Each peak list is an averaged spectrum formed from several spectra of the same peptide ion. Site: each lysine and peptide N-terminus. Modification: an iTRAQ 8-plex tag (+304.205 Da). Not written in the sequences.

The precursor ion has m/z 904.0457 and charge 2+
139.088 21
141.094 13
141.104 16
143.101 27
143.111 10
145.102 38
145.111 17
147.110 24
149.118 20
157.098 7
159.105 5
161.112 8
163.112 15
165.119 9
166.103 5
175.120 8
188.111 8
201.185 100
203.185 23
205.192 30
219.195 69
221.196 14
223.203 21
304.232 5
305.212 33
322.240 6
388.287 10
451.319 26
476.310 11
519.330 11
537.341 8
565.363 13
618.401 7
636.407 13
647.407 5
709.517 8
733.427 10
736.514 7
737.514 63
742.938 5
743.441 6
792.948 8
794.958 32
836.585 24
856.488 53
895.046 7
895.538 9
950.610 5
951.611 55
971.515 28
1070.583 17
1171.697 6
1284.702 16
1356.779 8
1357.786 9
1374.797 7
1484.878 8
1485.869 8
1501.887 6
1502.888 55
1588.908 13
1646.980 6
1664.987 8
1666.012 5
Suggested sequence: KVN[+0.9840]GYANK
Certainty: 0.99
Monoisotopic mass: 1806.0768 Da
Share of listed intensity explained: 32%
Backbone bonds with an ion: 6 of 7
From protein: Glutaredoxin 2 (grxB, P0AC59)
Location: 92-99
Protein's organism: Escherichia coli
Fragment assignments: {"305.212": "tag ion", "451.319": "y1", "565.363": "y2", "636.407": "y3", "709.517": "a1", "737.514": "b1", "836.585": "b2", "856.488": "y5", "895.046": "precursor-H2O++", "895.538": "precursor-NH3++", "951.611": "b3", "971.515": "y6", "1070.583": "y7", "1171.697": "b5", "1356.779": "b7", "1357.786": "b7 13C"}

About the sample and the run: Source species: Escherichia coli. Fragmentation method: HCD.